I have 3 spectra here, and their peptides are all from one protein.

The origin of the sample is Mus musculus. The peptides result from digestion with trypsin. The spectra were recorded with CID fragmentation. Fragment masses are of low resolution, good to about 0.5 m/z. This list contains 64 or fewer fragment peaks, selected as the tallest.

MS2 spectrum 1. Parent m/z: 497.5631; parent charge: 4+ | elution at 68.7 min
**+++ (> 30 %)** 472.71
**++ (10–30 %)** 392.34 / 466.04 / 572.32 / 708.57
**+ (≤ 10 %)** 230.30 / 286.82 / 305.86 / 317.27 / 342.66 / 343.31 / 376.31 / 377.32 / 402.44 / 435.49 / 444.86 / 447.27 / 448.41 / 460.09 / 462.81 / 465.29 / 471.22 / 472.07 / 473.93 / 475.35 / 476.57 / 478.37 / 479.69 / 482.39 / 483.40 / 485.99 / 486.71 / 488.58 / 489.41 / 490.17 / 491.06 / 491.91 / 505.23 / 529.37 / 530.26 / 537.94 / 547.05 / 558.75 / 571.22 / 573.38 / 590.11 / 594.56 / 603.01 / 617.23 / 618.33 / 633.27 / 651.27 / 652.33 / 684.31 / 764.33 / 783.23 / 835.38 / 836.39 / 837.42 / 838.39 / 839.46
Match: (tmt)-ATGGPAVFQK(tmt)PVK(tmt)
Est. probability: 99%
Interpreted peaks: 376.31 -> y1, 572.32 -> y3, 286.82 -> y3^2+, 603.01 -> y6^2+, 652.33 -> y7^2+, 392.34 -> b7^2+, 466.04 -> b8^2+, 708.57 -> b10^2+, 472.71 -> b10^3+, 529.37 -> y5^2+ or y11^3+, 573.38 -> y3 13C

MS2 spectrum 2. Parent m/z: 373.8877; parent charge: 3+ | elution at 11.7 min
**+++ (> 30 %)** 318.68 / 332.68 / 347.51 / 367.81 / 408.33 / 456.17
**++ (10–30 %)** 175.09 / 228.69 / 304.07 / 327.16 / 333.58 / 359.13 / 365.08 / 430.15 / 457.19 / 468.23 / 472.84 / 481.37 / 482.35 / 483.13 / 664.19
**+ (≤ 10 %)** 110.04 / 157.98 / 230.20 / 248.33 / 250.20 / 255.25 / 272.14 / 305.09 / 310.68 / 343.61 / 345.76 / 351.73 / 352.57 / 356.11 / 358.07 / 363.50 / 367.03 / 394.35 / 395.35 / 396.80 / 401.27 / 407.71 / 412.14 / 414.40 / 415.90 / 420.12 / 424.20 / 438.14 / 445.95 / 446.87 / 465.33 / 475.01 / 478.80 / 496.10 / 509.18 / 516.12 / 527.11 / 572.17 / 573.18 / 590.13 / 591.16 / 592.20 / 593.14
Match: (tmt)-VTPHPSPR
Est. probability: 98%
Interpreted peaks: 175.09 -> y1, 272.14 -> y2, 359.13 -> y3, 456.17 -> y4, 228.69 -> y4^2+, 345.76 -> y6^2+, 430.15 -> b2, 664.19 -> b4, 332.68 -> b4^2+, 157.98 -> y1-NH3, 509.18 -> b3-H2O, 367.81 -> precursor-H2O^3+, 110.04 -> imm H, 457.19 -> y4 13C

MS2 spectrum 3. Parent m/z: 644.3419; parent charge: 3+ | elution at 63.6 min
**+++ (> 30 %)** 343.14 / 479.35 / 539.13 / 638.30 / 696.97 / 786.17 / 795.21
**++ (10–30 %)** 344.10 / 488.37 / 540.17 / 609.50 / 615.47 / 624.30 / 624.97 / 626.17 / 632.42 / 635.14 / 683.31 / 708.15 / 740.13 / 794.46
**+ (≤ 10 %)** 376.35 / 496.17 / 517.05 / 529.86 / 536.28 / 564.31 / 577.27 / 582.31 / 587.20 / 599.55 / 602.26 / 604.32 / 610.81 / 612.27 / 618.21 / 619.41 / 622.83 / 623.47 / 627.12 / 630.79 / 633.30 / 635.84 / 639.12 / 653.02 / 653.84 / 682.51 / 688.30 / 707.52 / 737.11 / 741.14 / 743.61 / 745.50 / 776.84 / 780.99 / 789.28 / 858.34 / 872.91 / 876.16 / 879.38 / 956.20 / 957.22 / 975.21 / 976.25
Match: (tmt)-SMEVLSVTDGGSPVPAR
Est. probability: 99%
Interpreted peaks: 343.14 -> y3, 539.13 -> y5, 626.17 -> y6, 683.31 -> y7, 740.13 -> y8, 956.20 -> y10, 577.27 -> b3, 789.28 -> b5, 624.97 -> b10^2+, 696.97 -> b12^2+, 795.21 -> b14^2+, 858.34 -> b6-H2O, 529.86 -> b8-H2O^2+, 587.20 -> b9-H2O^2+, 638.30 -> precursor-H2O^3+, 540.17 -> y5 13C

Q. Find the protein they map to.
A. Serine/threonine-protein kinase BRSK2 (Brsk2, Q69Z98).

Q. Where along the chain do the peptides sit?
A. SMEVLSVTDGGSPVPAR (383-399), VTPHPSPR (431-438), ATGGPAVFQKPVK (577-589).

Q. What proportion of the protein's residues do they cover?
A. Residue count: 38 covered of 735 total (5%).